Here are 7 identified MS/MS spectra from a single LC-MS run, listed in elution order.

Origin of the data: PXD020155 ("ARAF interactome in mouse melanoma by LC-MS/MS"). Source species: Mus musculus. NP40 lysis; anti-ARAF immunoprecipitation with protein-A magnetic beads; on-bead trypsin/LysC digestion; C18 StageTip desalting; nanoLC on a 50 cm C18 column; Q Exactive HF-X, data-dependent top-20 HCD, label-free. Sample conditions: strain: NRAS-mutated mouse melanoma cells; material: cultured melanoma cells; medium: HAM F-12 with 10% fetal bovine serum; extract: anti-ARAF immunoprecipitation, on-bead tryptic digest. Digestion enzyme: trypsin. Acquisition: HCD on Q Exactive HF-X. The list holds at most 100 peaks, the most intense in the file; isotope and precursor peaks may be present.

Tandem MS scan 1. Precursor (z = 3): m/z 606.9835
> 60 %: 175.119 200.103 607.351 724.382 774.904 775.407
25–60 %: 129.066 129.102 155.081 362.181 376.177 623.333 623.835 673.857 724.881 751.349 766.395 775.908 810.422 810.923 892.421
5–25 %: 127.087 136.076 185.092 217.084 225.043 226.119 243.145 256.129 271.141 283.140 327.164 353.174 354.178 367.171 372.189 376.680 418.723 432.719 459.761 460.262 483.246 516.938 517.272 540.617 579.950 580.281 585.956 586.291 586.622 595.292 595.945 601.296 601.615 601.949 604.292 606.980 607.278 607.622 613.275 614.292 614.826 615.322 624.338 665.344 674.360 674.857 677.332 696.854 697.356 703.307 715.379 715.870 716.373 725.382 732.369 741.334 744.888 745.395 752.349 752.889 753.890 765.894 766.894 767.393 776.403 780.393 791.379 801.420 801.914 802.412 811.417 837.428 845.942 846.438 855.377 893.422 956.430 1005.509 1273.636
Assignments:
- 175.119: y1+
- 459.761: y6++
- 623.333: y9++
- 673.857: y10++
- 724.382: y11++
- 774.904: y12++
- 810.422: y13++
- 540.617: y13+++
- 845.942: y14++
- 129.066: b2+
- 200.103: b3+
- 271.141: b4+
- 372.189: b5+
- 665.344: y10-NH3++
- 715.379: y11-H2O++
- 715.870: y11-NH3++
- 765.894: y12-H2O++
- 766.395: y12-NH3++
- 801.420: y13-H2O++
- 801.914: y13-NH3++
- 837.428: y14-NH3++
- 243.145: a4+
- 606.980: parent+++
- 460.262: y6++ isotope
- 623.835: y9++ isotope
- 624.338: y9++ 2nd isotope
- 674.360: y10++ isotope
- 674.857: y10++ 2nd isotope
- 716.373: y11-NH3++ isotope
- 724.881: y11++ isotope
- 725.382: y11++ 2nd isotope
- 766.894: y12-NH3++ isotope
- 767.393: y12-NH3++ 2nd isotope
- 775.407: y12++ isotope
- 775.908: y12++ 2nd isotope
- 776.403: y12++ 3rd isotope
- 802.412: y13-NH3++ isotope
- 810.923: y13++ isotope
- 846.438: y14++ isotope
Best match: GAAATTTPTEHRFFRR - almost certain
Another precursor seems to contribute: EERQAHLTNQYM[+15.9949]QR/3 at m/z 607.29, with y4+ 613.275, b5+ 614.292, y5+ 741.334, b6+ 751.349, y6+ 855.377, y7+ 956.430

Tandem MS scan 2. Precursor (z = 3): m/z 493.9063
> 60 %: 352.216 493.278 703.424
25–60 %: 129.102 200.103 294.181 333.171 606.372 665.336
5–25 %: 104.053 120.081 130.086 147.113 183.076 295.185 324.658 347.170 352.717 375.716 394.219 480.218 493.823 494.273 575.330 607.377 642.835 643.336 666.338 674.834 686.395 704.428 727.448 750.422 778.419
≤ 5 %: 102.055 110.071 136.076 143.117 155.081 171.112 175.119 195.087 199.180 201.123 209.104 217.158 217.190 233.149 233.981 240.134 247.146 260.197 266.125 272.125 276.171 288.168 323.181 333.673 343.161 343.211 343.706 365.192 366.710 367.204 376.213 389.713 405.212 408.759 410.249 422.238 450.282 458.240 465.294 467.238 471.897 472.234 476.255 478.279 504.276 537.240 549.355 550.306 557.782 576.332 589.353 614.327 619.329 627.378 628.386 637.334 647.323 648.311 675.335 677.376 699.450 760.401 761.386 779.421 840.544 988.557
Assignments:
- 175.119: y1+
- 504.276: y4+
- 674.834: y12++
- 642.835: y12-CH4SO++
- 102.055: E immonium
- 104.053: M immonium
- 643.336: y12-CH4SO++ isotope
- 675.335: y12++ isotope
Best match: MGLERM[+15.9949]GANSLER - highly likely
Another precursor seems to contribute: KGHAVGDIPGVRFK/3 at m/z 494.28, with y1+ 147.113, y2+ 294.181, b3+ 323.181, b4+ 394.219, y3+ 450.282, y4+ 549.355, b6+ 550.306, y5+ 606.372, b7+ 665.336, y6+ 703.424, b8+ 778.419, y9+ 988.557

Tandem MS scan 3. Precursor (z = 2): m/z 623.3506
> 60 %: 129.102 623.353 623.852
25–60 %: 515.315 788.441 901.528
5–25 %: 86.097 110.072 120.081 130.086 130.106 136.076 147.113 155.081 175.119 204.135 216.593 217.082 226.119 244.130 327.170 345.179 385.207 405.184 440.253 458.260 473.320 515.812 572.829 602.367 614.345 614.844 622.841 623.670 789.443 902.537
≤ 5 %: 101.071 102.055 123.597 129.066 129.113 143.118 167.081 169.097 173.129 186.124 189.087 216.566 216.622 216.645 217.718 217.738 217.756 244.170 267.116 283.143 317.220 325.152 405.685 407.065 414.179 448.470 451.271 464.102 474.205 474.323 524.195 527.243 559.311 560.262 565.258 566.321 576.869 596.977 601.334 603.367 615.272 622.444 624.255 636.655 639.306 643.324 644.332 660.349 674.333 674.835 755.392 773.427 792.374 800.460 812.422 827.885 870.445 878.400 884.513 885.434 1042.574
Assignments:
- 147.113: y1+
- 204.135: y2+
- 317.220: y3+
- 473.320: y4+
- 602.367: y5+
- 788.441: y6+
- 901.528: y7+
- 451.271: y7++
- 515.315: y8++
- 572.829: y9++
- 217.082: b2+
- 345.179: b3+
- 458.260: b4+
- 1042.574: b8+
- 129.102: y1-H2O+
- 130.086: y1-NH3+
- 186.124: y2-H2O+
- 884.513: y7-NH3+
- 327.170: b3-H2O+
- 440.253: b4-H2O+
- 189.087: a2+
- 614.345: parent-H2O++
- 614.844: parent-NH3++
- 623.353: parent++
- 244.130: internal DK
- 86.097: L/I immonium
- 102.055: E immonium
- 129.113: R immonium
- 130.106: y1-H2O+ isotope
- 474.323: y4+ isotope
- 515.812: y8++ isotope
- 603.367: y5+ isotope
- 623.852: parent++ isotope
- 789.443: y6+ isotope
- 902.537: y7+ isotope
Best match: TDKLWERLGK - almost certain

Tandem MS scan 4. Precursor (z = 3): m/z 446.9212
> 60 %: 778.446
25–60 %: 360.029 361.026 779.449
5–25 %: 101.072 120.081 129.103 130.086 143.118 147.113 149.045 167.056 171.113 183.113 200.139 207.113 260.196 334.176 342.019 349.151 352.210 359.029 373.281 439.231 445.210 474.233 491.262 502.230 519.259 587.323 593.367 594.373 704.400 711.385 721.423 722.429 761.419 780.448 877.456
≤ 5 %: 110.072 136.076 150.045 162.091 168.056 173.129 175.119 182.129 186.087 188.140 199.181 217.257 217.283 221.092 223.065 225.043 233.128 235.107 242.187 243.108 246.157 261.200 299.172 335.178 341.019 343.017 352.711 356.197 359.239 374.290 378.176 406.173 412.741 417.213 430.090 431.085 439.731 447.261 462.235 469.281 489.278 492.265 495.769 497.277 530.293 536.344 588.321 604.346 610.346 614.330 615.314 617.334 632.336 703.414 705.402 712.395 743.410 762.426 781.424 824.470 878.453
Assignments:
- 175.119: y1+
- 246.157: y2+
- 359.239: y3+
- 610.346: y5+
- 711.385: y6+
- 356.197: y6++
- 824.470: y7+
- 412.741: y7++
- 469.281: y8++
- 497.277: b5-H2O+
- 101.072: a1+
- 200.139: a2+
- 110.072: H immonium
- 712.395: y6+ isotope
Best match: QVSSLLTNHLAR - highly likely

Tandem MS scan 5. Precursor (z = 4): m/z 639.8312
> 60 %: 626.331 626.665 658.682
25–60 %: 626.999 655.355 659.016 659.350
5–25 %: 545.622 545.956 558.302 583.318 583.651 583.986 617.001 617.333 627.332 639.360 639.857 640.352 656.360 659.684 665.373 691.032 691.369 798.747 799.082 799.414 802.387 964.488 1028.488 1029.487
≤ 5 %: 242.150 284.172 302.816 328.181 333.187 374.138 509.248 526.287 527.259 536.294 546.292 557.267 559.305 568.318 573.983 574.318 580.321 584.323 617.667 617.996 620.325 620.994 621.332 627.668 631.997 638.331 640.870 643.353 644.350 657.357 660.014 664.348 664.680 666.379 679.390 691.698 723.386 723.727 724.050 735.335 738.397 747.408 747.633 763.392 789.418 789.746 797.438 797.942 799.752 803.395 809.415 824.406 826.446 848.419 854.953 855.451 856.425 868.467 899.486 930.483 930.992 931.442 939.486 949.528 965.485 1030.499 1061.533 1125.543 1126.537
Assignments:
- 284.172: y2+
- 568.318: y5+
- 665.373: y6+
- 333.187: y6++
- 949.528: y9+
- 797.438: y15++
- 854.953: y16++
- 242.150: b2+
- 735.335: b6+
- 848.419: b7+
- 738.397: y14-NH3++
- 824.406: b15-NH3++
- 666.379: y6+ isotope
- 797.942: y15++ isotope
- 855.451: y16++ isotope
Best match: LQDTYNLDTNTISKGNLPGVQHK - highly likely

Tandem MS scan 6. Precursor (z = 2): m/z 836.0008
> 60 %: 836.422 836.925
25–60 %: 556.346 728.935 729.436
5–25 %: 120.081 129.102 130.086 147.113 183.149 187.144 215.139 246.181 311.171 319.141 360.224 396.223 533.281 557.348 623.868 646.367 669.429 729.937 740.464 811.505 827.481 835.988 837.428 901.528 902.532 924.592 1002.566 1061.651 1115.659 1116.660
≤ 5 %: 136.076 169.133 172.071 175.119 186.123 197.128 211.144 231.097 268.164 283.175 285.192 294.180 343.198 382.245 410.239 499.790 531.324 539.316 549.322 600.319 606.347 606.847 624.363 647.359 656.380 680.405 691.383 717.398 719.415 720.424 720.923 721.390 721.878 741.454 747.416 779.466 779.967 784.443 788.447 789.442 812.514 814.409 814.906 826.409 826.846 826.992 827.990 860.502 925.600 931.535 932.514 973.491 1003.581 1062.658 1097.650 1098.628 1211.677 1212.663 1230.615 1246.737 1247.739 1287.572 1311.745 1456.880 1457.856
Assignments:
- 147.113: y1+
- 246.181: y2+
- 360.224: y3+
- 556.346: y5+
- 669.429: y6+
- 740.464: y7+
- 811.505: y8+
- 924.592: y9+
- 1061.651: y10+
- 531.324: y10++
- 1246.737: y12+
- 623.868: y12++
- 680.405: y13++
- 1456.880: y14+
- 728.935: y14++
- 779.466: y15++
- 215.139: b2+
- 747.416: b7+
- 860.502: b8+
- 931.535: b9+
- 1002.566: b10+
- 1115.659: b11+
- 656.380: b13++
- 129.102: y1-H2O+
- 130.086: y1-NH3+
- 343.198: y3-NH3+
- 539.316: y5-NH3+
- 720.424: y14-NH3++
- 197.128: b2-H2O+
- 294.180: b3-H2O+
- 1097.650: b11-H2O+
- 1098.628: b11-NH3+
- 549.322: b11-H2O++
- 187.144: a2+
- 719.415: a7+
- 826.992: parent-H2O++
- 827.481: parent-NH3++
- 183.149: internal PL-CO
- 211.144: internal PL
- 268.164: internal PLG
- 311.171: internal PVN
- 396.223: internal PLGQ
- 410.239: internal PVNV
- 533.281: internal PLGQH
- 646.367: internal PLGQHL
- 557.348: y5+ isotope
- 720.923: y14-NH3++ isotope
- 729.436: y14++ isotope
- 729.937: y14++ 2nd isotope
- 779.967: y15++ isotope
- 812.514: y8+ isotope
- 827.990: parent-NH3++ isotope
- 925.600: y9+ isotope
- 1062.658: y10+ isotope
- 1116.660: b11+ isotope
- 1247.739: y12+ isotope
Best match: LTPLGQHLAALPVNVK - almost certain

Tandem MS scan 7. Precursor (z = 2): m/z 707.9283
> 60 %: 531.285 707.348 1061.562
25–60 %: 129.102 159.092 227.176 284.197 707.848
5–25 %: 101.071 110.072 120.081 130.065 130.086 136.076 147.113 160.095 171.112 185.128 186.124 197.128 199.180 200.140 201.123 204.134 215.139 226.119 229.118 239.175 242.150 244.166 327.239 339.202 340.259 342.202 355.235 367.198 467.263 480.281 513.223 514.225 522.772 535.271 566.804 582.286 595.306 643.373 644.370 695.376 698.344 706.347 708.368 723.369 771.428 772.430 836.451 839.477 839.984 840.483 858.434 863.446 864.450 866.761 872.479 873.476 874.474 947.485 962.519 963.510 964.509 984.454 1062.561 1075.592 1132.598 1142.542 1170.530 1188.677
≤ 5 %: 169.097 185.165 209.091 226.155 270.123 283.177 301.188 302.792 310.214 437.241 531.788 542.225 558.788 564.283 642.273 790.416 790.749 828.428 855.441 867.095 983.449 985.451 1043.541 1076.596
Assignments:
- 147.113: y1+
- 535.271: y5+
- 863.446: y8+
- 962.519: y9+
- 1075.592: y10+
- 1188.677: y11+
- 227.176: b2+
- 340.259: b3+
- 129.102: y1-H2O+
- 130.086: y1-NH3+
- 199.180: a2+
- 101.071: Q immonium
- 864.450: y8+ isotope
- 1076.596: y10+ isotope
Best match: LILLVTQVTASEK - highly likely
Another precursor seems to contribute: LGLAPQIQDLYGK/2 at m/z 708.40, with b2+ 171.112, y2+ 204.134, b3+ 284.197, b4+ 355.235, y3+ 367.198, y4+ 480.281, y5+ 595.306, y6+ 723.369, y7+ 836.451, y8+ 964.509, y9+ 1061.562, y10+ 1132.598